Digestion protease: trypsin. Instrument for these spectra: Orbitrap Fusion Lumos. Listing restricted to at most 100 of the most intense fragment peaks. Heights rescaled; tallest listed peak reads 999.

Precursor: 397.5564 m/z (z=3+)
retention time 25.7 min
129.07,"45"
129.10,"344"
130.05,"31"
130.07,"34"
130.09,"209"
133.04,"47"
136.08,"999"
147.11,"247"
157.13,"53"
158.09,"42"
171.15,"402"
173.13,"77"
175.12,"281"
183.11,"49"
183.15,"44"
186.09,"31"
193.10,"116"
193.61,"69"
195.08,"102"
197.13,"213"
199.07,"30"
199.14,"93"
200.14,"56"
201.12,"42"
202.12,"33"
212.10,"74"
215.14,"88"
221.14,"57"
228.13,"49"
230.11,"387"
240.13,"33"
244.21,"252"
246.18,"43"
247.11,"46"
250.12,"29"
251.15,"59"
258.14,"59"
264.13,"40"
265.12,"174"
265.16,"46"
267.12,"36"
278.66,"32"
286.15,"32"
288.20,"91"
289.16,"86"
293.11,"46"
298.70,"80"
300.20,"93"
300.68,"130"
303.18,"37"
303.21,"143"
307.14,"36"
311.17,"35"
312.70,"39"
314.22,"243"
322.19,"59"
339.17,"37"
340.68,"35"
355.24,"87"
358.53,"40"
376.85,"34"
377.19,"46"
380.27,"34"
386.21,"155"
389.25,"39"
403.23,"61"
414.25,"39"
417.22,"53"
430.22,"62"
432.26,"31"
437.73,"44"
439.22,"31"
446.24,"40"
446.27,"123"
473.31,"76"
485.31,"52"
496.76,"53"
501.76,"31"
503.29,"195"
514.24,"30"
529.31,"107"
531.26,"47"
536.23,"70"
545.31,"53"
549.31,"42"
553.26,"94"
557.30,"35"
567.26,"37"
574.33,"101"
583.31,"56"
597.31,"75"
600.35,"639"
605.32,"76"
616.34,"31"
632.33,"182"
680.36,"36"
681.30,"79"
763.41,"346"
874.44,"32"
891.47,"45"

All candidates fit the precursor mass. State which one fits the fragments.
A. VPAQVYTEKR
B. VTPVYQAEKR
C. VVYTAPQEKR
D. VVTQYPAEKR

D, VVTQYPAEKR.

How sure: very strong
Marked peaks: 136.08 = immonium Y, 158.09 = y1-NH3, 171.15 = a2, 175.12 = y1, 199.14 = b2, 300.68 = y5²⁺, 303.21 = y2, 414.25 = y3-H2O, 432.26 = y3, 437.73 = y7-NH3²⁺, 446.24 = y7²⁺, 496.76 = y8²⁺, 503.29 = y4, 600.35 = y5, 763.41 = y6, 874.44 = y7-NH3, 891.47 = y7